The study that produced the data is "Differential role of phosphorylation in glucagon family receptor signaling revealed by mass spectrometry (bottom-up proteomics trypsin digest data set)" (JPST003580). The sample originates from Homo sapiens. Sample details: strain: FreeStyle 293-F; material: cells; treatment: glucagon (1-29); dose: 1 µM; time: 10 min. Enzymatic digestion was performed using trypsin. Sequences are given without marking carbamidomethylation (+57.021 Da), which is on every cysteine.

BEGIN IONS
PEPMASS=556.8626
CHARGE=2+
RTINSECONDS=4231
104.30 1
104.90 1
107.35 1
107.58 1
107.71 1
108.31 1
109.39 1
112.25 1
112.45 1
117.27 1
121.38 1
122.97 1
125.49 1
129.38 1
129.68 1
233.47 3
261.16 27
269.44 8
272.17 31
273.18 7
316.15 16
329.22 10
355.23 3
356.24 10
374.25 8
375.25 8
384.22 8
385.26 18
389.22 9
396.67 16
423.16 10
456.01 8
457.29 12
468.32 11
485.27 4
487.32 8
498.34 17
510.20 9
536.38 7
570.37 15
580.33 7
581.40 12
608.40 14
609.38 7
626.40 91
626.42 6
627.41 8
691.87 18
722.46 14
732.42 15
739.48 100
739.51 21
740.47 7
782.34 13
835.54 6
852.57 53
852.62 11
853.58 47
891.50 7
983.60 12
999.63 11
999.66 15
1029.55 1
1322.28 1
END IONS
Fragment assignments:
m/z 739.48: y6
m/z 626.40: y5
m/z 852.57: y7
m/z 272.17: y2
m/z 261.16: b2
m/z 385.26: y3
m/z 498.34: y4
m/z 722.46: y6-NH3
m/z 468.32: internal LLQL
m/z 999.63: y8
m/z 356.24: b3-H2O
m/z 487.32: b4
m/z 374.25: b3
m/z 609.38: y5-NH3
m/z 835.54: y7-NH3
Best hit: LFLLQLIPR
Chance of being right: 0.99
Mods: none
Formula: C55H93N13O11
Intensity explained: 52%
Backbone bonds with an ion: 7 of 8
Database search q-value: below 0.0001
Source protein: Fanconi anemia group A protein (FANCA, O15360)
Residues: 1401-1409
Order not fixed by the main ion series: P8-R9